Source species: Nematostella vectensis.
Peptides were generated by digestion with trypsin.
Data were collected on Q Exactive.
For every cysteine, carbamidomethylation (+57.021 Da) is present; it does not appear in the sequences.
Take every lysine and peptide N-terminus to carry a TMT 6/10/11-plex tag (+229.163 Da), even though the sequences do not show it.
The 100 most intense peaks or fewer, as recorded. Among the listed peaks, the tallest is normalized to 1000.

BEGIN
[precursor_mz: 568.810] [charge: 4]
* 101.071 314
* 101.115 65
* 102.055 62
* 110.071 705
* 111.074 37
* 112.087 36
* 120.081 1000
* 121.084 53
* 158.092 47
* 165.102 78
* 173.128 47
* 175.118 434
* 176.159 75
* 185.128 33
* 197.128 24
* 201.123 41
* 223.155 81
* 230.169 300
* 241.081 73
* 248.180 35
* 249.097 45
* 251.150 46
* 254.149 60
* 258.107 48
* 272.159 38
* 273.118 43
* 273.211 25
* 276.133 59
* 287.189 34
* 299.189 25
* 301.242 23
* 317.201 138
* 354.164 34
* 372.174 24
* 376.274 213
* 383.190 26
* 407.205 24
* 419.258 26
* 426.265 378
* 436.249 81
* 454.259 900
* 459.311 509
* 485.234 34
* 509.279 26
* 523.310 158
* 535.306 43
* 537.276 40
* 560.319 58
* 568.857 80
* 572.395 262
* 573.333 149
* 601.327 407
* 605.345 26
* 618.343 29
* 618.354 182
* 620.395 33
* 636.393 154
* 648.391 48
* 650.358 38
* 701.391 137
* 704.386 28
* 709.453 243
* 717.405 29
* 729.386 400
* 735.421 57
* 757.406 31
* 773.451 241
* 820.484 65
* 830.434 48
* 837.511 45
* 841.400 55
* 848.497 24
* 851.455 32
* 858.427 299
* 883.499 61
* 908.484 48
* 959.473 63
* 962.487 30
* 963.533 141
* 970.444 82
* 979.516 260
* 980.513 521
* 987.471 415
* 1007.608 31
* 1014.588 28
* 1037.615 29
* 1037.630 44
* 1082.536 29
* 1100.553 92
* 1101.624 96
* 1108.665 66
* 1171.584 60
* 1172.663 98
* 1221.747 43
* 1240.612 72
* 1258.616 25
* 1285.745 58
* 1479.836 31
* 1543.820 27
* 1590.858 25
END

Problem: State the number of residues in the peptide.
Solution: 15 residues in total.

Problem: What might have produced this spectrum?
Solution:
1. SHFQEELASLQHIM(ox)K, 0.99

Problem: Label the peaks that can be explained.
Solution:
y1 376.274
y2 523.310
y3 636.393
y4 773.451
y6 1014.588
y7 1101.624
y8 1172.663
y9 1285.745
y11 1543.820
b1 317.201
b2 454.259
b3 601.327
b4 729.386
b5 858.427
b6 987.471
b7 1100.553
b8 1171.584
b9 1258.616
y2-CH4SO 459.311
y3-CH4SO 572.395
y4-CH4SO 709.453
y5-CH4SO 837.511
y7-CH4SO 1037.630
y8-CH4SO 1108.665
y9-CH4SO 1221.747
y11-CH4SO 1479.836
b2-H2O 436.249
b5-NH3 841.400
b6-NH3 970.444
b6-H2O++ 485.234
b7-H2O 1082.536
b9-H2O 1240.612
a2 426.265
a3 573.333
a4 701.391
a5 830.434
a6 959.473
internal-SL-CO 173.128
internal-LA 185.128
internal-SL 201.123
internal-HI-CO 223.155
internal-HI 251.150
internal-LAS-H2O 254.149
internal-QE 258.107
internal-LAS 272.159
internal-FQ 276.133
internal-EEL-H2O 354.164
internal-EEL 372.174
immonium Q 101.071
immonium E 102.055
immonium H 110.071
immonium F 120.081
cleaved tag 230.169
immonium H M+1 111.074
immonium F M+1 121.084

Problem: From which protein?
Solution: Rabaptin coiled-coil domain-containing protein (NEMVEDRAFT_v1g94796, A7RVB8), residues 111 to 125.

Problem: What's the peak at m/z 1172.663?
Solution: m/z 1172.663, ion y8, the last 8 residues (ASLQHIMK), charge 1+.